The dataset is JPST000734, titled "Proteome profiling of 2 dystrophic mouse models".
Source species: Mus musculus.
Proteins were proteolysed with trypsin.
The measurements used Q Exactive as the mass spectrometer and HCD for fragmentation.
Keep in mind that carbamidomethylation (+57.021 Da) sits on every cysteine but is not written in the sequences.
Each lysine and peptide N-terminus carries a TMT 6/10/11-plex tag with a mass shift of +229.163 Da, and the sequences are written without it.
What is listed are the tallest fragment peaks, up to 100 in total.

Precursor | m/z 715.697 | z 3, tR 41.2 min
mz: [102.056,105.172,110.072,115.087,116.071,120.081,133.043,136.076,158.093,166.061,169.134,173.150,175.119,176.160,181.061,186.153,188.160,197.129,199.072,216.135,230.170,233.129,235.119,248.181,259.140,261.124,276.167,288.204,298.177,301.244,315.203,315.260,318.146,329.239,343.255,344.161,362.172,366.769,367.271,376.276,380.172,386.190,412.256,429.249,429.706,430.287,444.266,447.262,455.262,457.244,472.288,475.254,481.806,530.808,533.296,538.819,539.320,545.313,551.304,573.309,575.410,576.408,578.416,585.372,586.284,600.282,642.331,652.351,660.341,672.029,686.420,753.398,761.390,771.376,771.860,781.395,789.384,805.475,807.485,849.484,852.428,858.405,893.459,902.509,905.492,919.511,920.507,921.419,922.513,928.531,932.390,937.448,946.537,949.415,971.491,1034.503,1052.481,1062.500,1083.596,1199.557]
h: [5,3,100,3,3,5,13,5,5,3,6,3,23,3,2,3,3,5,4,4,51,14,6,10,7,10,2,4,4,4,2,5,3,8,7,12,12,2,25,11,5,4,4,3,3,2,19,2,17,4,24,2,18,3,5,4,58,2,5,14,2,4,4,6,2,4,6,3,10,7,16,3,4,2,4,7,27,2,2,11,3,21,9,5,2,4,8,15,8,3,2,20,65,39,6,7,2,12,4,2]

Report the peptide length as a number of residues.
It contains 16 residues.

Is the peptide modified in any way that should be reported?
No, none.

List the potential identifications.
- VDESECIHPYTIPVTR | 90%

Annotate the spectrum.
imm(H) (110.07), y8+ (946.54), intact tag (230.17), b6+ (949.42), b5+ (789.38), y4+ (472.29), y1+ (175.12), b2+ (444.27), y4-NH3+ (455.26), y6+ (686.42), a6+ (921.42), b3+ (573.31), PY-CO internal (233.13), imm(C(cam)) (133.04), PYT-H2O internal (344.16), b7+ (1062.50), PYT internal (362.17), y7+ (849.48), b4+ (660.34), PY internal (261.12), b1+ (329.24), y2-NH3+ (259.14), a7+ (1034.50), PV-CO internal (169.13), b4-H2O+ (642.33), HP internal (235.12), y5+ (585.37), imm(Y) (136.08), imm(E) (102.06), y1-NH3+ (158.09), PV internal (197.13), y9-H2O++ (533.30), y9+ (1083.60), a5+ (761.39), b8++ (600.28), a1+ (301.24), PVT internal (298.18), b11-H2O++ (771.86), y8-H2O+ (928.53), b8+ (1199.56), y2+ (276.17), b5-H2O+ (771.38), a3+ (545.31), PYTI internal (475.25)